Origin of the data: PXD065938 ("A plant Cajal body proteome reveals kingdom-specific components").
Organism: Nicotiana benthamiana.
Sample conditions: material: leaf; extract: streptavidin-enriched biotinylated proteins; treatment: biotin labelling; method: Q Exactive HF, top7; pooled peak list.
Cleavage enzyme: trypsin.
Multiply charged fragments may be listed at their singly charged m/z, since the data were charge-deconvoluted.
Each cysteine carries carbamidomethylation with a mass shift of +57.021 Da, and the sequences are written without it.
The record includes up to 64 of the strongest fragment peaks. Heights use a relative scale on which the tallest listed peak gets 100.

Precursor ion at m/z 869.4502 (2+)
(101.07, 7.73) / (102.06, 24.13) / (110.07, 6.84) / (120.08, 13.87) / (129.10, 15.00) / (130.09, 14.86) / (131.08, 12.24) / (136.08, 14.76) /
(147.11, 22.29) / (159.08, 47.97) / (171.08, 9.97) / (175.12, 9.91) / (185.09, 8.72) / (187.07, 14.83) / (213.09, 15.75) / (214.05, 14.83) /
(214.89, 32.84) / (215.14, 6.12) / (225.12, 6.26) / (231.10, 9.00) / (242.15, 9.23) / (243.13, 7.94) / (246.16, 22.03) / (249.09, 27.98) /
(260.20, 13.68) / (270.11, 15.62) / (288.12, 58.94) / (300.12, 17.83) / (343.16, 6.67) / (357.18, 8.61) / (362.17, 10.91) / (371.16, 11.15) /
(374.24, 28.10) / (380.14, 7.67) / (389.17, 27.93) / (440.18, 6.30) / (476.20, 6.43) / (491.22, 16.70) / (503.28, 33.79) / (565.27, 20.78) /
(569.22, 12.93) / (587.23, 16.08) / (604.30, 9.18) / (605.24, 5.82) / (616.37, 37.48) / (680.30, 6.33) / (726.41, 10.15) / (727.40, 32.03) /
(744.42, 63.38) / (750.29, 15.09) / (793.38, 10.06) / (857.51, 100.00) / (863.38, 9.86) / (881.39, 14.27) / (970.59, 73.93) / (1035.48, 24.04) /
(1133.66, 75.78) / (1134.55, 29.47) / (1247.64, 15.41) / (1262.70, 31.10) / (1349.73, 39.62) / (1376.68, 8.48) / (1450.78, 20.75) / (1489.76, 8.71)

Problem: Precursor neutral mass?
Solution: Computed: 1736.886 Da. Method: (m/z − 1.00728) × 2.

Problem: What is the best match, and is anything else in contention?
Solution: TGETSEYLIQLENLK [99%]

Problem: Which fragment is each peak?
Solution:
* 101.07 = immonium Q
* 102.06 = immonium E
* 129.10 = y1-H2O
* 130.09 = y1-NH3
* 131.08 = a2
* 136.08 = immonium Y
* 147.11 = y1
* 159.08 = b2
* 187.07 = internal GE
* 213.09 = internal ET-H2O
* 215.14 = internal LE-CO
* 225.12 = internal LE-H2O
* 231.10 = internal ET
* 242.15 = internal IQ
* 243.13 = internal LE
* 260.20 = y2
* 270.11 = b3-H2O
* 288.12 = b3
* 357.18 = internal LEN
* 371.16 = b4-H2O
* 374.24 = y3
* 380.14 = internal SEY
* 389.17 = b4
* 476.20 = b5
* 503.28 = y4
* 587.23 = b6-H2O
* 605.24 = b6
* 616.37 = y5
* 726.41 = y6-H2O
* 727.40 = y6-NH3
* 744.42 = y6
* 750.29 = b7-H2O
* 857.51 = y7
* 863.38 = b8-H2O
* 881.39 = b8
* 970.59 = y8
* 1133.66 = y9
* 1262.70 = y10
* 1349.73 = y11
* 1450.78 = y12

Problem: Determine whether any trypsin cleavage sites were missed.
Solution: Zero.

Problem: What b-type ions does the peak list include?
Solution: b2, b3, b4, b5, b6 and b8.